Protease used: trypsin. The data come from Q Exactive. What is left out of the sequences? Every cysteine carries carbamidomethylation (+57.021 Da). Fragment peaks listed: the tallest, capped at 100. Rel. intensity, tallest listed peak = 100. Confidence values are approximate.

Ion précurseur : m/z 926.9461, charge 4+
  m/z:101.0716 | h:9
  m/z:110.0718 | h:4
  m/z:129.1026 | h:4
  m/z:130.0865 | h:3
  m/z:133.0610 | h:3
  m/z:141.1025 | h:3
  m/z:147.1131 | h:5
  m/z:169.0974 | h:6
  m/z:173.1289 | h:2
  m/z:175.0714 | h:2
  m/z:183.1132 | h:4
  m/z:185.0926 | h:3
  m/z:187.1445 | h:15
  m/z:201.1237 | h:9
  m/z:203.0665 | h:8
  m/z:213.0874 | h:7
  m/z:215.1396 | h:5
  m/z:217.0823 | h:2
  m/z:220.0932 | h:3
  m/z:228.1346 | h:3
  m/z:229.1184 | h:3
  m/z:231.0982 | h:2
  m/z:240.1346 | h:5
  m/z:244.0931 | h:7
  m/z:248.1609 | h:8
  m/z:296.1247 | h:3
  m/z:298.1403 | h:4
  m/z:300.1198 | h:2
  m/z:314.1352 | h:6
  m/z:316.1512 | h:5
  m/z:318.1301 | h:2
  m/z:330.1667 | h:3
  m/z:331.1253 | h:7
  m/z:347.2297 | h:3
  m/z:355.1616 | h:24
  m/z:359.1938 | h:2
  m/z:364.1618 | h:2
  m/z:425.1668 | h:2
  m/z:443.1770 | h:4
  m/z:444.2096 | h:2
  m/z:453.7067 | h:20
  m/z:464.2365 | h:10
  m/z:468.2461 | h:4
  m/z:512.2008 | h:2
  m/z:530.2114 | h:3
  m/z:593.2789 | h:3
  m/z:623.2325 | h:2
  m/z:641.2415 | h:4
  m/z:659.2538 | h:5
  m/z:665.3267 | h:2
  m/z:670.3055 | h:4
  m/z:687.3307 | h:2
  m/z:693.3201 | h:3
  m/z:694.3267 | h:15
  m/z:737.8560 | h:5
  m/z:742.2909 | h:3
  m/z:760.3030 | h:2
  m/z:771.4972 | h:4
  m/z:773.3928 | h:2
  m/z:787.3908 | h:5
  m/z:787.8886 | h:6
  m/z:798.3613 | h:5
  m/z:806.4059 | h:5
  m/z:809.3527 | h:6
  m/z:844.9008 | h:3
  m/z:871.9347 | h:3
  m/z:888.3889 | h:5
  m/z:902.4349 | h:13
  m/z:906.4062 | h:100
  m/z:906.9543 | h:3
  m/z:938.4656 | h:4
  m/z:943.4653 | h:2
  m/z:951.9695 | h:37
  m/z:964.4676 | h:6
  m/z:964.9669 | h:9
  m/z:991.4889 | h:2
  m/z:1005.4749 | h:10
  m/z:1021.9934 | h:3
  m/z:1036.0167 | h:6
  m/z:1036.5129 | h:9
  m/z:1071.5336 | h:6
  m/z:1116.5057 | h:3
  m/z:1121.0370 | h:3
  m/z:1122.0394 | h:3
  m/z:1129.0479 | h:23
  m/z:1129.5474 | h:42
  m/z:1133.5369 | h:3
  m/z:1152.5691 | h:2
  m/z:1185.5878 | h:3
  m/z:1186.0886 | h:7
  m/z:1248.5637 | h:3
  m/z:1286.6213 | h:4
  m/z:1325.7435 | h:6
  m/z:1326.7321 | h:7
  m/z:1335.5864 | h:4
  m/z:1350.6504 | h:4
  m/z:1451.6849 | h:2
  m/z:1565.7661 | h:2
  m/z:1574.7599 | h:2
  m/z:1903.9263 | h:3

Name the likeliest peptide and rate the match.
1. TLDPEHLGQNGVQREEVPAADLSDQVPDTESETK (0.99)

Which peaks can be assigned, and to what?
101.07 = imm Q, 110.07 = imm H, 129.10 = y1-18, 130.09 = y1-17, 141.10 = int PA-28, 147.11 = y1, 169.10 = int PA, 173.13 = int LS-28, 175.07 = int SD-28, 183.11 = int LS-18, 185.09 = int DP-28, 187.14 = a2, 201.12 = int LS, 203.07 = int SD, 213.09 = int DP, 215.14 = b2, 217.08 = int DT, 228.13 = int VQ, 229.12 = int LD, 231.10 = int TE, 240.13 = int PAA, 244.09 = int DQ, 248.16 = y2, 296.12 = int PDT-18, 298.14 = int DLS-18, 300.12 = int TES-18, 314.14 = int PDT, 316.15 = int DLS, 318.13 = int TES, 330.17 = b3, 331.13 = int SDQ, 355.16 = int PAAD, 359.19 = y3-18, 364.16 = int PEH, 443.18 = int PDTE, 444.21 = int LSDQ, 453.71 = y8^2, 464.24 = y4, 468.25 = int PAADL, 530.21 = int PDTES, 593.28 = y5, 659.25 = int PDTESE, 665.33 = a6, 693.32 = b6, 694.33 = y6, 773.39 = b14^2, 806.41 = b7, 809.35 = y7, 888.39 = y8-18, 902.43 = b16^2, 906.41 = y8, 943.47 = b17-17^2, 951.97 = b17^2, 991.49 = b9, 1005.47 = y9, 1036.02 = b19^2, 1036.51 = b19^2 isotope, 1071.53 = b20^2, 1116.51 = y10-17, 1129.05 = b21^2, 1129.55 = b21^2 isotope, 1133.54 = y10, 1185.59 = b22^2, 1186.09 = b22^2 isotope, 1248.56 = y11, 1286.62 = b24^2, 1335.59 = y12, 1350.65 = b25^2

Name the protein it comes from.
Complement C3 (C3, A0A9L0RG95), residues 1019 to 1052.